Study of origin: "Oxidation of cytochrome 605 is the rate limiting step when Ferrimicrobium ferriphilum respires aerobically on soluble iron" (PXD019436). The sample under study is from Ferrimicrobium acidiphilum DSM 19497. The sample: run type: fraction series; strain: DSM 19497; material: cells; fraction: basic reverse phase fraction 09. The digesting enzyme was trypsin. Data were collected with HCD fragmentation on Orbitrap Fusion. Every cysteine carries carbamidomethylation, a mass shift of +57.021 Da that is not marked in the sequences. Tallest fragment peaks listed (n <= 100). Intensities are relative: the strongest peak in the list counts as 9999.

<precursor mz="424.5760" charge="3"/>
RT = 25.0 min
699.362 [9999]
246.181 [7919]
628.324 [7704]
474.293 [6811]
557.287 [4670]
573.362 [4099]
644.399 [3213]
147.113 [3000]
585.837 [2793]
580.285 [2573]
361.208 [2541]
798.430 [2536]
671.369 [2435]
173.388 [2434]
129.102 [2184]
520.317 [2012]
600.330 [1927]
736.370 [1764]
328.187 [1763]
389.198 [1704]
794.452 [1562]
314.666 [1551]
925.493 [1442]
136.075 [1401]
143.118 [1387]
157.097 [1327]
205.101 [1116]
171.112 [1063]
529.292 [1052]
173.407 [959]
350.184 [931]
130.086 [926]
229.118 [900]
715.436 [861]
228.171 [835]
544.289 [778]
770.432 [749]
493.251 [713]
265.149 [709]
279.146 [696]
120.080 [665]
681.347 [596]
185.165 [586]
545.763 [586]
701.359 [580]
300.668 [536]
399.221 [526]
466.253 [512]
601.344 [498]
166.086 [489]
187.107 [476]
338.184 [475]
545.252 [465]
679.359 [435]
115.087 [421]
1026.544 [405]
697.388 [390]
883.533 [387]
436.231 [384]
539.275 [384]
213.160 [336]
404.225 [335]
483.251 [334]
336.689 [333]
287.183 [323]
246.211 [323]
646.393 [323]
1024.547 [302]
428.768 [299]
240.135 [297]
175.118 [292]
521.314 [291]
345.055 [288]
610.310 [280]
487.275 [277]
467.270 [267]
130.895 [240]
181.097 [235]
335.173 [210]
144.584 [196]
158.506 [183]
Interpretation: TMRPAAAVLDVK
ID confidence: 99%
Elemental formula: C55H98N16O16S; Theoretical neutral mass: 1270.7067 Da; Intensity explained: 75%; Bonds covered: 10 of 11; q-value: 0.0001; Source protein: Putative transcriptional regulatory protein pdtaR (pdtaR, A0A0D8FS13); Position in protein: 45-56; Neutral mass: 1270.706 Da
Ions assigned: 129.102 [y(1)-H2O+] | 130.086 [y(1)-NH3+] | 143.118 [AV-CO internal] | 147.113 [y(1)+] | 171.112 [AV internal] | 185.165 [VL-CO internal] | 205.101 [a(2)+] | 213.160 [VL internal] | 228.171 [y(2)-H2O+] | 229.118 [LD internal] | 240.135 [PAA internal] | 246.181 [y(2)+] | 279.146 [b(5)++] | 287.183 [y(5)++] | 314.666 [b(6)++] | 328.187 [VLD internal] | 350.184 [b(7)++] | 361.208 [y(3)+] | 389.198 [b(3)+] | 399.221 [AVLD internal] | 474.293 [y(4)+] | 520.317 [y(10)++] | 529.292 [a(5)+] | 539.275 [b(5)-H2O+] | 557.287 [b(5)+] | 573.362 [y(5)+] | 585.837 [y(11)++] | 600.330 [a(6)+] | 610.310 [b(6)-H2O+] | 628.324 [b(6)+] | 644.399 [y(6)+] | 671.369 [a(7)+] | 681.347 [b(7)-H2O+] | 699.362 [b(7)+] | 715.436 [y(7)+] | 770.432 [a(8)+] | 798.430 [b(8)+] | 883.533 [y(9)+] | 1026.544 [b(10)+]